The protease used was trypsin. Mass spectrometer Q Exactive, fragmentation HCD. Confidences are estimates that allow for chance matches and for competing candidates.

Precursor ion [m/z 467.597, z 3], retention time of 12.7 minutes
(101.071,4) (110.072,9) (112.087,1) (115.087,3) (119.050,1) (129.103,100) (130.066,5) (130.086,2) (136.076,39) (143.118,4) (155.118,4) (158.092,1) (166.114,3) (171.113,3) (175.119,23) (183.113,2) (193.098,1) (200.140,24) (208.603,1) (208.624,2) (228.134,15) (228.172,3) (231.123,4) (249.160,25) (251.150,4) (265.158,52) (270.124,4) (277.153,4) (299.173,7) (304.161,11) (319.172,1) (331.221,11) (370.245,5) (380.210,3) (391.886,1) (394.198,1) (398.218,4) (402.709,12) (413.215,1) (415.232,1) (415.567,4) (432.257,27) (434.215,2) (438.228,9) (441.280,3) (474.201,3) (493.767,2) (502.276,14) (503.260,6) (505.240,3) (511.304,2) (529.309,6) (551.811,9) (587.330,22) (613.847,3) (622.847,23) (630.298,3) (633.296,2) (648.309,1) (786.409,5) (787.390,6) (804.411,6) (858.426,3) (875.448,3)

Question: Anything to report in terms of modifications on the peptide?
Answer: Yes, specifically carbamidomethylation on the N-terminus.

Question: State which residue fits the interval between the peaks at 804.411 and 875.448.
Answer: A residue mass of 71.037, that of alanine (A), matches the observed gap of 71.037.

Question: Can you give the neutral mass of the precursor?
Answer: 1399.769 Da, which is the difference m/z − 1.00728 multiplied by 3.

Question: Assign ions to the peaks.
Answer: y1 = 175.119; y2 = 331.221; y2²⁺ = 166.114; y7 = 804.411; y7²⁺ = 402.709; y8 = 875.448; y8²⁺ = 438.228; y9²⁺ = 502.276; y10²⁺ = 551.811; y11²⁺ = 587.330; y11³⁺ = 391.886; y12²⁺ = 622.847; y12³⁺ = 415.567; b2 = 228.134; b3 = 299.173; y1-NH3 = 158.092; y7-H2O = 786.409; y7-NH3 = 787.390; y7-NH3²⁺ = 394.198; y8-NH3 = 858.426; y9-NH3²⁺ = 493.767; a1 = 129.103; a2 = 200.140; int(AV-CO) = 143.118; int(AV) = 171.113; int(VK) = 228.172; int(AAVK) = 370.245; int(PGFGD) = 474.201; int(PGFGDR) = 630.298; Imm-R-NH3 = 112.087

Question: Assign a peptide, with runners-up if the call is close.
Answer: (cam)-VAAVKAPGFGDRR (highly likely, 85%)